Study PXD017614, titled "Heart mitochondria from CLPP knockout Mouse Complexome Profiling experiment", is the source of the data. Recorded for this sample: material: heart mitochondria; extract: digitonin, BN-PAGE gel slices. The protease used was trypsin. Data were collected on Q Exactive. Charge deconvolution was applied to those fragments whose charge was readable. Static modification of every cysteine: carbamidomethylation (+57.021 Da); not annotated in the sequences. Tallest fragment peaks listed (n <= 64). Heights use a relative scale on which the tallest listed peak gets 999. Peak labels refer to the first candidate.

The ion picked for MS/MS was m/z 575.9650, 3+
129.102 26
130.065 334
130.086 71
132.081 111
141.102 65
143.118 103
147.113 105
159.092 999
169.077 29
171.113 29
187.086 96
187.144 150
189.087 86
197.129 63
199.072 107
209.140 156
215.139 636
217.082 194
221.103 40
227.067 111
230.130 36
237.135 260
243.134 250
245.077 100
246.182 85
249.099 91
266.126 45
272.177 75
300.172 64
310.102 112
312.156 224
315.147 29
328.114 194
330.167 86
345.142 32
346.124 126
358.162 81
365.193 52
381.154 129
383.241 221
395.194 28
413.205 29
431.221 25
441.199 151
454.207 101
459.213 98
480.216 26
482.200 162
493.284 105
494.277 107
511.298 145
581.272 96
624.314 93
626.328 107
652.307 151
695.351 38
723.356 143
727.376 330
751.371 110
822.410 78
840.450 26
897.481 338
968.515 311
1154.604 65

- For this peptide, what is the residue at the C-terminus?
  That is lysine (K).

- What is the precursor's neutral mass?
  It is 1724.873 Da, since (m/z − 1.00728) × 3 gives that value.

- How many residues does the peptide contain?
  A total of 15 residues.

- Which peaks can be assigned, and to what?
  147.113 y1 +K, 246.182 y2 +V, 383.241 y3 +H, 511.298 y4 +Q, 626.328 y5 +D, 727.376 y6 +T, 840.450 y7 +L, 897.481 y8 +G, 968.515 y9 +A, 1154.604 y10 +W, 243.134 b2 +LE, 358.162 b3 +D, 459.213 b4 +T, 129.102 y1-H2O, 130.086 y1-NH3, 494.277 y4-NH3, 441.199 b4-H2O, 215.139 a2, 330.167 a3, 143.118 internal-GL-CO, 171.113 internal-GL, 189.087 internal-DT-CO, 199.072 internal-DT-H2O, 209.140 internal-HV-CO, 217.082 internal-DT, 227.067 internal-ED-H2O, 237.135 internal-HV, 245.077 internal-ED, 266.126 internal-QH, 272.177 internal-LW-CO, 300.172 internal-LW, 315.147 internal-WAG, 328.114 internal-EDT-H2O, 345.142 internal-TDQ, 346.124 internal-EDT, 365.193 internal-QHV, 381.154 internal-DQH, 482.200 internal-TDQH, 159.092 imm. W

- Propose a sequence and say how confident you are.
  #1 LEDTLWAGLTDQHVK (99%)

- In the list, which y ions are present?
  y1, y2, y3, y4, y5, y6, y7, y8, y9 and y10.